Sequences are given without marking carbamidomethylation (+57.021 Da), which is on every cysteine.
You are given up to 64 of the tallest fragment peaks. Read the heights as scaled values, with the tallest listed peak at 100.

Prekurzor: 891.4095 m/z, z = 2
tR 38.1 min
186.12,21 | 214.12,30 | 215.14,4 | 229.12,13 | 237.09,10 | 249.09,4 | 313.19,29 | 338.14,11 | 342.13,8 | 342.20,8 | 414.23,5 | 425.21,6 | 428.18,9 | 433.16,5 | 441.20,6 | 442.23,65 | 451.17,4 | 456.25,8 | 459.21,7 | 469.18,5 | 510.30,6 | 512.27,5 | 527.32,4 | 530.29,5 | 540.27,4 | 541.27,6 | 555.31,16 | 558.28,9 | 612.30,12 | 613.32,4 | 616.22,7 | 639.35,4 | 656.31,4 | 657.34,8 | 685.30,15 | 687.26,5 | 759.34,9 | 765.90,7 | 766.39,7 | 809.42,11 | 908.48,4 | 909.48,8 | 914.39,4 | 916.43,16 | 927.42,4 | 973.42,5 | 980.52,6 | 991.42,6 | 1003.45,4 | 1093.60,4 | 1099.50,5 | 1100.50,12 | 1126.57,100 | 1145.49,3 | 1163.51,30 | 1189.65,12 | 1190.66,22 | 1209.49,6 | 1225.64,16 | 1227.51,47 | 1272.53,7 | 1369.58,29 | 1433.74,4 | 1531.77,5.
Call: LGIEPGDWEEGGFGYR (probable)
PTMs: none
Share of listed intensity explained: 10%
Bonds covered: 5 of 15
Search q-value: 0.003
Protein's organism: Ferrimicrobium acidiphilum
Neutral mass: 1780.804 Da
Residues whose order the peaks leave open: L1-E4, G6-D7, G11-R16
Peak assignments: 510.30 b5, 656.31 y6, 685.30 y12^2, 914.39 y8, 1100.50 y9, 1272.53 y11, 1369.58 y12

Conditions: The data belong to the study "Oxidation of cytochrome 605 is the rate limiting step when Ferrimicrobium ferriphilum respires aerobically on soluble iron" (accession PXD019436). This one is from Ferrimicrobium acidiphilum DSM 19497. Experimental condition: strain: DSM 19497; material: cells. Enzyme used for proteolysis: trypsin. Fragmentation: HCD; instrument: Orbitrap Fusion.